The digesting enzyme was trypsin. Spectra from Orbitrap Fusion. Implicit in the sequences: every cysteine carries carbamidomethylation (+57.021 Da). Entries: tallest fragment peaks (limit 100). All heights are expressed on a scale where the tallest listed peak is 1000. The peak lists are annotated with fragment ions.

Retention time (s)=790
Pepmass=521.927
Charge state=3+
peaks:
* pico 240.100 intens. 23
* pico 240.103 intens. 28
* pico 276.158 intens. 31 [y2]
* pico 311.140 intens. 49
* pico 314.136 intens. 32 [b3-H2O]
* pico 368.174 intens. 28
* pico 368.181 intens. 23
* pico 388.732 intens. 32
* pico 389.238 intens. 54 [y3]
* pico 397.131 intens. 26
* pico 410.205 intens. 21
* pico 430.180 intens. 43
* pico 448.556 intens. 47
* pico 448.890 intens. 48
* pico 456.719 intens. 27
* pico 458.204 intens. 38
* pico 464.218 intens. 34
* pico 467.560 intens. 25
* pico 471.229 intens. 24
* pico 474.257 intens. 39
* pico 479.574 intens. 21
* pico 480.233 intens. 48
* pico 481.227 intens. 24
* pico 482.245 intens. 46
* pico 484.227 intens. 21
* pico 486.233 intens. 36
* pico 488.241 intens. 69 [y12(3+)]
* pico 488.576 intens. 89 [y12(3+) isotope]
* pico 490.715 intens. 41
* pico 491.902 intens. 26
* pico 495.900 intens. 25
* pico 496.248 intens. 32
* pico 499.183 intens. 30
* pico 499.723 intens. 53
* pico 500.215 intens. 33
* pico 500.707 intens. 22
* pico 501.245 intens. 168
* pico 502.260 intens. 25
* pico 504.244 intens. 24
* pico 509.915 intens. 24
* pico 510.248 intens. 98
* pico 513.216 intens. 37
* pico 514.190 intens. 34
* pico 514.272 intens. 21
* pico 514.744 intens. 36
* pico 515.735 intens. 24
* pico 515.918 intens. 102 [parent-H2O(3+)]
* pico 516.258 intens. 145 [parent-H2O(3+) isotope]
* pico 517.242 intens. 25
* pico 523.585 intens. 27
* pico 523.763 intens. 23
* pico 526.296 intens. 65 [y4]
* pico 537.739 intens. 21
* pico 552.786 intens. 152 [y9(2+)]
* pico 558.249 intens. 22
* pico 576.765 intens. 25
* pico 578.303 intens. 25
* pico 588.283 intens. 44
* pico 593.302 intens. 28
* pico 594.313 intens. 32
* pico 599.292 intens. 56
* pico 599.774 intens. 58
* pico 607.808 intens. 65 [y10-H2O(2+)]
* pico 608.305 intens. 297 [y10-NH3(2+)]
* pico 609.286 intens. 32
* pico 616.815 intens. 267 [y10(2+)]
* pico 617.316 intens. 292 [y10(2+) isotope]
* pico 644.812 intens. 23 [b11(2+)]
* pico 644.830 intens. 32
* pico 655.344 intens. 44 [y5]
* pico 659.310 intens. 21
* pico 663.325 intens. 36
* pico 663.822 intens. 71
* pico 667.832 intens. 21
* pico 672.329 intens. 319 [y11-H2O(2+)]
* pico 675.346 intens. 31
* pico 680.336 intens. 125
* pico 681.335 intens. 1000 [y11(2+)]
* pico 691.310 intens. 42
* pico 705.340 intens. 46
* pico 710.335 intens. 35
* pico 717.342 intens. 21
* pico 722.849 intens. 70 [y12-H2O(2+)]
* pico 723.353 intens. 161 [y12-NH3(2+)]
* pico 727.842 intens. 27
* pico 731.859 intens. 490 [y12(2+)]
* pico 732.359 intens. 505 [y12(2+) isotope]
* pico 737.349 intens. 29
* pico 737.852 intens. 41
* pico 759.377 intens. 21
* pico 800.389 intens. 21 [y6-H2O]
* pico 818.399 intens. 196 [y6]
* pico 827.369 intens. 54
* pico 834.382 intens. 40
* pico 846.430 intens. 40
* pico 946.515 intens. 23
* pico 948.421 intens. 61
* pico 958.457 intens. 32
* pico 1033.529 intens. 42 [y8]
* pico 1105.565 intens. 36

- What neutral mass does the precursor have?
  Mass (neutral) 1562.759 Da, computed as (m/z − 1.00728) × 3.

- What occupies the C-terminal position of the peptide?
  Residue: lysine (K).

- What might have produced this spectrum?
  TTEQASKYEHLEK (confidence 99%)